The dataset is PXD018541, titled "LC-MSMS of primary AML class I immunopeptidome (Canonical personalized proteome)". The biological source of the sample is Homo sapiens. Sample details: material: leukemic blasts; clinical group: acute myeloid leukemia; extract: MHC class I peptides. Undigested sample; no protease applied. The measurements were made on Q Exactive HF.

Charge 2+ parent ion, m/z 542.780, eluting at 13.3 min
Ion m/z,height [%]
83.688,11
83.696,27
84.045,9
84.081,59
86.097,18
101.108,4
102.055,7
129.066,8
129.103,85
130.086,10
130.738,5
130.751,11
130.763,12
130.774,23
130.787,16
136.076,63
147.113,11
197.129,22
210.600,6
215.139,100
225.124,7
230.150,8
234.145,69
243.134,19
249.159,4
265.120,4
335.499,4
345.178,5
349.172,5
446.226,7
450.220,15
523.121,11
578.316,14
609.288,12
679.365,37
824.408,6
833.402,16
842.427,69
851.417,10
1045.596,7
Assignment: EIYTKTDSK (prob. 99%)
Calculated mass: 1083.5448 Da
Intensity explained: 78%
Cleavages seen: 7 of 8
Source protein: A-kinase anchor protein 13 (AKAP13, Q12802)
Location: 2203-2211
Species: Homo sapiens
Precursor neutral mass: 1083.545 Da
Order taken from the database: E1-I2
Peaks accounted for:
y1	147.113
y2	234.145
y3	349.172
y4	450.220
y5	578.316
y6	679.365
y7	842.427
b2	243.134
b7	851.417
y1-18	129.103
y1-17	130.086
y7-18	824.408
b2-18	225.124
b7-18	833.402
a1	102.055
a2	215.139
int. TK	230.150
int. YT	265.120
int. KTD	345.178
int. TKTD	446.226
immonium E-18	84.045
immonium K-17	84.081
immonium L/I	86.097
immonium K	101.108
immonium Y	136.076